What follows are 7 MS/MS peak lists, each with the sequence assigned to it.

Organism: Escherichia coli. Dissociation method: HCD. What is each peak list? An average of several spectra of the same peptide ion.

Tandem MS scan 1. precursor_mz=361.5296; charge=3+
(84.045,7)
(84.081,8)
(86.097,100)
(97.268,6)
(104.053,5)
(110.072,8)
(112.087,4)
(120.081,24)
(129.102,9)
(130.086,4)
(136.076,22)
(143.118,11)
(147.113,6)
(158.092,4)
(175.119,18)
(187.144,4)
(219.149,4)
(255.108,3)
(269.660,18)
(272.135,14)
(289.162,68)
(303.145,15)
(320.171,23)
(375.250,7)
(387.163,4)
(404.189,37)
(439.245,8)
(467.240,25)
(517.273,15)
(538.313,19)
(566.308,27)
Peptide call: YRFVIDNR [99%]
PTMs: none
Fragment ions: y(1) +R (175.119); y(2) +N (289.162); y(3) +D (404.189); y(4) +I (517.273); b(2) +YR (320.171); b(3) +F (467.240); b(4) +V (566.308); y(1)-NH3 (158.092); y(2)-NH3 (272.135); y(3)-NH3 (387.163); b(2)-NH3 (303.145); a(3) (439.245); a(4) (538.313); imm L/I (86.097); imm R-NH3 (112.087); imm F (120.081); imm Y (136.076)

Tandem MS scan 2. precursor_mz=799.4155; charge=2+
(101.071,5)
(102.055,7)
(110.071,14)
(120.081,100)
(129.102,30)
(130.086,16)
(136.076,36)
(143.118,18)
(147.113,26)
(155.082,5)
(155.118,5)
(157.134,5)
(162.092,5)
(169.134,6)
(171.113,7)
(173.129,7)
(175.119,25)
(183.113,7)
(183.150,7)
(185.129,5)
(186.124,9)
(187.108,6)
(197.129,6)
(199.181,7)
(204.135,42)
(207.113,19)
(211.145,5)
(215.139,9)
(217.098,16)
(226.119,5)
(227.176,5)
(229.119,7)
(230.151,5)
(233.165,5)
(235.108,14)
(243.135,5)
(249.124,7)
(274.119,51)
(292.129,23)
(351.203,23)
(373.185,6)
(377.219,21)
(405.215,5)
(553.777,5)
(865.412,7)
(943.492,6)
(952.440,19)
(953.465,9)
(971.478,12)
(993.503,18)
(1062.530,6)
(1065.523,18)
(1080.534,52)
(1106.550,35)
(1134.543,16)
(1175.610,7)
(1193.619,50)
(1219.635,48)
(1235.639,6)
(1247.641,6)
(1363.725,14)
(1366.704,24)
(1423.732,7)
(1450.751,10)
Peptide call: FSGILSGSLSYIFGK with a sodium ion in place of a proton (+21.982 Da) (unlocalised) [99%]
Fragment ions: y(2) +GK-(na) (226.119); y(3) +F (373.185); y(9) (993.503); y(10) +S (1080.534); y(11) +L (1193.619); y(13) +GI (1363.725); y(14) +S (1450.751); b(2) +FS (235.108); b(3) +G (292.129); b(4) +I (405.215); y(10)-H2O (1062.530); y(11)-H2O (1175.610); b(2)-H2O (217.098); b(3)-H2O (274.119); a(2) (207.113); a(4) (377.219); int GI-CO (143.118); int GI (171.113); int IL-CO (199.181); int IL (227.176); imm F (120.081); imm Y (136.076)

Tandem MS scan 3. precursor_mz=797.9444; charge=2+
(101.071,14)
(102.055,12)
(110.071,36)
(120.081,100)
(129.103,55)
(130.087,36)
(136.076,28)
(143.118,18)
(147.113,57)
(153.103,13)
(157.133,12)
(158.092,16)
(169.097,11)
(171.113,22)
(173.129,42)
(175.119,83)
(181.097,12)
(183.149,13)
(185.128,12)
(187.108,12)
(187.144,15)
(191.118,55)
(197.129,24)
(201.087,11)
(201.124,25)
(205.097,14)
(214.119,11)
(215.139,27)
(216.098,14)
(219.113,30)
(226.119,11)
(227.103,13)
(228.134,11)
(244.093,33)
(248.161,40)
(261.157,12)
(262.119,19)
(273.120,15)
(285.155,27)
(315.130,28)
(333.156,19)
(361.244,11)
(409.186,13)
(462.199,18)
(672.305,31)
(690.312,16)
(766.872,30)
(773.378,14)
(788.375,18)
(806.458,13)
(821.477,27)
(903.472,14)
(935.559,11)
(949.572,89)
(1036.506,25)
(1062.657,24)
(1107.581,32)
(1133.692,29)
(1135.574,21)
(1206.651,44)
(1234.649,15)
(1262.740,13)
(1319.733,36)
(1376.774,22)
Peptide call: AFNEALPLTGVVLTK and a sodium ion in place of a proton (+21.982 Da), position not fixed by the fragments [99%]
Fragment ions: y(1) +K (147.113); y(2) +T (248.161); y(3) +L (361.244); y(12) (1262.740); y(13) +N (1376.774); b(2) +AF (219.113); b(3) +N (333.156); b(10) (1036.506); b(11) +V (1135.574); b(12) +V (1234.649); y(1)-H2O (129.103); y(1)-NH3 (130.087); a(2) (191.118); a(11) (1107.581); a(12) (1206.651); imm F (120.081)

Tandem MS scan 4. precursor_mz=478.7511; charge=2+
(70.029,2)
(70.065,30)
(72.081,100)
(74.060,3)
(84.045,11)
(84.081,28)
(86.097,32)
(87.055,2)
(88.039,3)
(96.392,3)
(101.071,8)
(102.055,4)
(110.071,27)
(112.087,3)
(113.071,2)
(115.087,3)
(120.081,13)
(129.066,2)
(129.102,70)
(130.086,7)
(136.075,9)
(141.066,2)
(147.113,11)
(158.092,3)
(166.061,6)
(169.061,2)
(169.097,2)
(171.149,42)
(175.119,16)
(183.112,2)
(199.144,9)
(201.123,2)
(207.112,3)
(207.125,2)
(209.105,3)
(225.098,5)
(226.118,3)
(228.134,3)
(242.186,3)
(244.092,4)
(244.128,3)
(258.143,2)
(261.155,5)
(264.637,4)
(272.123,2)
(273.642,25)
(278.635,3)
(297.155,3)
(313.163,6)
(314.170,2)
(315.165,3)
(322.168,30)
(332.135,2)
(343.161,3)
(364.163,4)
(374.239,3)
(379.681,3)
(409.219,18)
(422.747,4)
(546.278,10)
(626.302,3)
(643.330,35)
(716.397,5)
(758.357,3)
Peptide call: VVDPHSFR [98%]
PTMs: none
Fragment ions: y(1) +R (175.119); y(3) +SF (409.219); y(4) +H (546.278); y(4)²⁺ (273.642); y(5) +P (643.330); y(5)²⁺ (322.168); y(6) +D (758.357); y(6)²⁺ (379.681); b(2) +VV (199.144); b(3) +D (314.170); y(1)-NH3 (158.092); y(4)-H2O²⁺ (264.637); y(5)-NH3 (626.302); y(5)-H2O²⁺ (313.163); a(2) (171.149); int HS (225.098); imm P (70.065); imm V (72.081); imm D (88.039); imm H (110.071); imm R-NH3 (112.087); imm F (120.081)

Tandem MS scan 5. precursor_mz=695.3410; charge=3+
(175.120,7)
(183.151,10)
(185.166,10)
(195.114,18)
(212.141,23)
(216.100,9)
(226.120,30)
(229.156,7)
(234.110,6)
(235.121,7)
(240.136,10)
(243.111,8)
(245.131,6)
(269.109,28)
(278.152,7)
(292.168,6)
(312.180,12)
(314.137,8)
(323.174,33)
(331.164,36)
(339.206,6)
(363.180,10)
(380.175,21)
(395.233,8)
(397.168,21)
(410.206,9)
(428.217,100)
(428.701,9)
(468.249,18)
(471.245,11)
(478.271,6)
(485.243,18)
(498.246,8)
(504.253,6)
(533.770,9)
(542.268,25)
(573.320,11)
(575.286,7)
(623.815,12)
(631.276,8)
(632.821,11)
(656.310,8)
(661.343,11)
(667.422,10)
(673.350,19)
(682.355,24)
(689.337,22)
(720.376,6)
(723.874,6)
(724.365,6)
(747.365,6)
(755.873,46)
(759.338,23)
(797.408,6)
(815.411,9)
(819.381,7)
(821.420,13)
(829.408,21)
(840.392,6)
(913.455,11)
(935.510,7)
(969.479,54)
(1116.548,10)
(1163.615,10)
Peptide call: YKLPLSESEAFYSAADHR [90%]
PTMs: none
Fragment ions: y(1) +R (175.120); y(2) +H (312.180); y(4) +AD (498.246); y(6) +SA (656.310); y(7) +Y (819.381); y(15)²⁺ (840.392); b(2) +YK (292.168); b(15)²⁺ (829.408); prec-H2O³⁺ (689.337)

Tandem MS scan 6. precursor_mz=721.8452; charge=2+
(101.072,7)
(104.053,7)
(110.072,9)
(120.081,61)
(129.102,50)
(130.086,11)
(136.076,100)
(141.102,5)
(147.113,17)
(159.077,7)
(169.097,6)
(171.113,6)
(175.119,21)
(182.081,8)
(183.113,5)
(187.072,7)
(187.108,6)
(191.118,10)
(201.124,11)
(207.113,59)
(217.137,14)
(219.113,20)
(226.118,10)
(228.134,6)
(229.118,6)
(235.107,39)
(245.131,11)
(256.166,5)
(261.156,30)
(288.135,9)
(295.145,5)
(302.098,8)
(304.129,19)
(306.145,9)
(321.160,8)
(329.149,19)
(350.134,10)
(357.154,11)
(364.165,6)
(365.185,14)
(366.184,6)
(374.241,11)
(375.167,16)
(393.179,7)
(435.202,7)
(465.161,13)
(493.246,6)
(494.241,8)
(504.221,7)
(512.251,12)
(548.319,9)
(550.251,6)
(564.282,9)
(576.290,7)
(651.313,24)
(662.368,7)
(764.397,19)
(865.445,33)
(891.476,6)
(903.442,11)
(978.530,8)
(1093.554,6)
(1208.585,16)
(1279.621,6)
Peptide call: YADDLTLSAQSMK [99%]
PTMs: none
Fragment ions: y(1) +K (147.113); y(3) +SM (365.185); y(4) +Q (493.246); y(5) +A (564.282); y(6) +S (651.313); y(7) +L (764.397); y(8) +T (865.445); y(9) +L (978.530); y(10) +D (1093.554); y(11) +D (1208.585); y(12) +A (1279.621); b(2) +YA (235.107); b(3) +D (350.134); b(4) +D (465.161); y(1)-H2O (129.102); y(1)-NH3 (130.086); a(2) (207.113); int SA (159.077); int LS-H2O (183.113); int AD (187.072); int LS (201.124); int DL (229.118); int ADD (302.098); imm Q (101.072); imm M (104.053); imm Y (136.076); y(3) iso1 (366.184)

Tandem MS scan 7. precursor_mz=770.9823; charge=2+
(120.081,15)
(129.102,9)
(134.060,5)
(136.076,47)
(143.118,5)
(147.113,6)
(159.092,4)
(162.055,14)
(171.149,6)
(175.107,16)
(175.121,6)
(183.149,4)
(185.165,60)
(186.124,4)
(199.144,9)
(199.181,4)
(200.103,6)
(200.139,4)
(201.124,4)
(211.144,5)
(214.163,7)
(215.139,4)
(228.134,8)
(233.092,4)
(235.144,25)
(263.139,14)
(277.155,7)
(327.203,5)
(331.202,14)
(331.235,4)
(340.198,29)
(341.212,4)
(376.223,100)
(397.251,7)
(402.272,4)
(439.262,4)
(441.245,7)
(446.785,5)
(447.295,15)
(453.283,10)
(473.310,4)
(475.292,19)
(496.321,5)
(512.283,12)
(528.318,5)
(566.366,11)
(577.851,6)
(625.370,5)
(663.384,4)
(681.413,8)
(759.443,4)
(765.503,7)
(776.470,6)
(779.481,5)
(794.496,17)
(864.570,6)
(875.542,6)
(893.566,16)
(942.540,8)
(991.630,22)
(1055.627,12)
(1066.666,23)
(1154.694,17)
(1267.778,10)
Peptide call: VYVLVPGKAGGLLVR [90%]
PTMs: none
Fragment ions: y(1) +R (175.121); y(11) (1066.666); b(2) +VY (263.139); b(4) +VL (475.292); b(12) (1154.694); b(12)²⁺ (577.851); b(13) +L (1267.778); a(2) (235.144); a(4) (447.295); int GGL (228.134); int GGLL (341.212); int YVL (376.223); imm Y (136.076)